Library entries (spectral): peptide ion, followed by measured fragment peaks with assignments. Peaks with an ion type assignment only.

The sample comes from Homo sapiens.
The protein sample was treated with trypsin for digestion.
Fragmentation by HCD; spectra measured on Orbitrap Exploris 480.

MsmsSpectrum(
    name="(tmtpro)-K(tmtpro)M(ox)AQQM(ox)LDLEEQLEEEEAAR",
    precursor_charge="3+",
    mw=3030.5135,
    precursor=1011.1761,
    mz=[989.844,1445.674,1332.585,1203.545,1560.698,946.444,175.119,1074.505,833.362,704.320,793.928,317.193,575.278,542.327,606.355,1673.777,446.235,305.214,1057.482,1756.818,679.872,369.261,478.298,737.517,1185.536,736.415,1005.506,815.352],
    intensity=[100,86,54,49,44,37,37,36,36,30,29,28,24,24,23,22,21,16,15,15,13,12,11,10,9,9,9,8],
    label=["prec-CH4SO^3","y12","y11","y10","y13","y8","y1","y9","y7","y6","b8^2","y3","y5","b4^2","b5^2","y14","y4","tag ion","y9-NH3","y15-CH4SO","b6^2","b1^2","b3^2","b1","y10-H2O","b7^2","prec-NH3^3","y7-H2O"]
)
Probability: 99%

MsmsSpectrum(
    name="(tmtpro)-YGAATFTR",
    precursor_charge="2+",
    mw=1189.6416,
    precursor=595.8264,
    mz=[175.119,120.081,768.419,667.372,723.376,305.214,158.092,259.139,468.276,750.410,406.208,440.281,525.299,276.166,136.075,915.487,112.087,524.283,301.150,586.821,423.233],
    intensity=[100,55,55,45,41,30,25,24,19,17,17,16,14,13,12,11,10,8,8,7,7],
    label=["y1","F immonium","b5","b4","y7","tag ion","y1-NH3","y2-NH3","b1","b5-H2O","y3-NH3","a1","b2","y2","Y immonium","b6","R-NH3 immonium","y4","int(GAAT)","prec-H2O^2","y3"]
)
Probability: 99%

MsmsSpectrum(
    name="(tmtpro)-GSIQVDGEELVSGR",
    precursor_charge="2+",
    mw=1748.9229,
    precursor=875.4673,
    mz=[846.429,904.503,690.410,175.119,305.214,531.324,449.267,660.366,544.340,362.235,789.477,1219.608,866.461,961.456,562.351,1188.572,1388.699,1060.524,1090.568,319.172,1332.695,1301.667,158.092,534.357,302.145,232.140,961.527],
    intensity=[100,23,21,21,18,14,13,12,12,11,11,10,10,9,8,8,6,6,6,5,5,5,4,4,4,3,3],
    label=["y8","b6","b4","y1","tag ion","y5","b2","y6","b3-H2O","b1","b5","b9","prec-H2O^2","y9","b3","y11","y13","y10","b8","y3","b10","y12","y1-NH3","a3","y3-NH3","y2","b7"]
)
Probability: 99%

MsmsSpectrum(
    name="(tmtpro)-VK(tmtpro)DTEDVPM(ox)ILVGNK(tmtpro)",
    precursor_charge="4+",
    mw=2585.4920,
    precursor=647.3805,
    mz=[698.401,622.383,245.095,820.445,721.452,451.319,305.214,565.361,746.928,591.353,358.179,476.310,1395.792,526.832,834.537,876.989,605.359,689.397,639.864,548.337,947.618,1296.736,811.446,404.283],
    intensity=[100,46,33,32,25,21,11,11,10,8,8,6,6,5,4,4,4,4,3,2,2,2,2,2],
    label=["b7^2","y3","int(PM(ox))","b9^2","y4","y1","tag ion","y2","b8^2","b5^2","int(PM(ox)I)","b3^2","b7","b4^2","y5","b10^2","y3-NH3","b7-H2O^2","b6-H2O^2","y2-NH3","y6","b6","b9-H2O^2","b1"]
)
Probability: 99%

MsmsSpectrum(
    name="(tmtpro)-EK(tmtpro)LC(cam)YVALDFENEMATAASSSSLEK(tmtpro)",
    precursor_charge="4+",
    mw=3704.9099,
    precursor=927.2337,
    mz=[850.980,451.319,701.406,580.362,736.924,989.035,793.466,120.081,1110.579,136.076,924.513,693.446,1041.573,1046.057,867.509,780.479,305.214,244.092,651.871,954.542,850.483,1112.615,1176.097,226.082,1211.617,1102.069,173.092,229.118,201.123,1284.695,570.340,155.081,1183.642,562.351],
    intensity=[100,91,70,66,61,59,58,57,57,27,26,25,25,25,24,22,20,19,19,17,14,13,13,10,10,9,9,8,8,8,8,7,7,7],
    label=["b9^2","y1","b6^2","y2","b7^2","b11^2","b8^2","F immonium","b13^2","Y immonium","b10^2","y3","y7","b12^2","y5","y4","tag ion","int(EN)","b5^2","y6","y5-NH3","y8","b14^2","int(EN-H2O)","b15^2","b13-NH3^2","int(AT)","int(LD)","int(SL)","y10","b4^2","int(AT-H2O)","y9","y2-H2O"]
)
Probability: 98%

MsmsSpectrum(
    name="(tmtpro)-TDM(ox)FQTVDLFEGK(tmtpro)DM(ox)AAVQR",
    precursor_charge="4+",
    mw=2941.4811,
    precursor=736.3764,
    mz=[120.080,668.323,521.288,815.390,868.466,754.411,900.464,786.410,305.214,616.356,627.355,648.355,943.448,810.953,175.118,968.524,604.326,712.876,680.877,787.399,1000.525,949.999,918.000,173.128,751.392,316.149,1026.486,201.123,276.134,842.950,691.355,402.245,406.261,544.318,473.282,879.450,742.381,1044.494],
    intensity=[100,79,46,31,26,22,15,14,14,14,13,12,12,12,12,12,12,11,11,11,10,9,9,8,8,8,7,7,7,7,7,6,6,5,5,5,4,4],
    label=["F immonium","b3","b2","b4","y13-CH4SO^2","y11-CH4SO^2","y13^2","y11^2","tag ion","y9-CH4SO^2","y6-CH4SO","y9^2","b5","y12-CH4SO^2","y1","y15-CH4SO^2","b3-CH4SO","y10^2","y10-CH4SO^2","a4","y15^2","y14^2","y14-CH4SO^2","int(TV-CO)","b4-CH4SO","int(TVD)","b6-H2O","int(TV)","int(FQ)","y12^2","y6","y3","b1","y5","y4","b5-CH4SO","y7-CH4SO","b6"]
)
Probability: 99%